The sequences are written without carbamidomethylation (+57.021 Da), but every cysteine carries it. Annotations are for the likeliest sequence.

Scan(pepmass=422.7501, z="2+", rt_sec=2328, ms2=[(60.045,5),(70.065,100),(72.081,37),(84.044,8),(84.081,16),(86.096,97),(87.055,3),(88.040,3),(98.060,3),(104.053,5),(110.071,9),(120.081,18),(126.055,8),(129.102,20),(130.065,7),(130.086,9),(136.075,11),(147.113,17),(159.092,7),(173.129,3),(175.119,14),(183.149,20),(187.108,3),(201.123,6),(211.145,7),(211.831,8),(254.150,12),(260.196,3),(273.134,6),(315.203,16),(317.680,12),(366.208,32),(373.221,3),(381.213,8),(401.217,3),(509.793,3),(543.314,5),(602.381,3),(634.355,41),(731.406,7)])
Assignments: 147.113 y1+ +K, 381.213 y3+ +FS, 634.355 y6+ +PGV, 317.680 y6++, 731.406 y7+ +P, 366.208 y7++, 211.145 b2+ +IP, 129.102 y1-H2O+, 130.086 y1-NH3+, 183.149 a2+, 254.150 internal-PGV, 401.217 internal-PGVF, 60.045 S immonium, 70.065 P immonium, 72.081 V immonium, 84.081 K-NH3 immonium, 86.096 L/I immonium, 120.081 F immonium
Interpretation: IPPGVFSK, 90%
Calculated mass: 843.4854 Da
Explained intensity: 77%
Taxon: Homo sapiens
Measured neutral mass: 843.486 Da

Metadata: Sample species: Homo sapiens. The sample: material: aortic valve leaflet; extract: 4 M guanidine hydrochloride extract (core matrisome), deglycosylated. Peptides were generated by digestion with trypsin. Spectra were acquired by HCD fragmentation; the instrument was Q Exactive HF.